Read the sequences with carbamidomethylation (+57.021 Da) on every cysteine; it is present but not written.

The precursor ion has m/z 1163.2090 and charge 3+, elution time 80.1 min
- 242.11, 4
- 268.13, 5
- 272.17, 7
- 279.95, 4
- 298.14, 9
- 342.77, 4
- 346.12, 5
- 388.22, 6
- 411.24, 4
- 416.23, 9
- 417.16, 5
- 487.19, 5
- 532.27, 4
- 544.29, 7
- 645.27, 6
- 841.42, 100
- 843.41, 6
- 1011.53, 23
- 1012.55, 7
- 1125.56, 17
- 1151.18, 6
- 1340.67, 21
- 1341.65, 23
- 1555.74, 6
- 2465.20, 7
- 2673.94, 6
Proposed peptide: VSEEAESQQQWDTSKGEQVSQNGLPAEQGSPR selected as M+1
Estimated confidence: 90%
Other candidates: none in contention
Modifications: none | Intensity explained: 70% | Bonds covered: 8 of 31 | Source protein: Spectrin beta chain, non-erythrocytic 1 (SPTBN1, Q01082) | Location: 2109-2140
Matched peaks:
int GSP	242.11
y2	272.17
b3-H2O	298.14
int SEE	346.12
y4	416.23
int SEEA	417.16
y5	544.29
b6	645.27
y8	841.42
y10	1011.53
y11	1125.56
y13	1340.67

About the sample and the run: The sample analysed here came from Homo sapiens. The digest was prepared with trypsin. The experiment used HCD for fragmentation.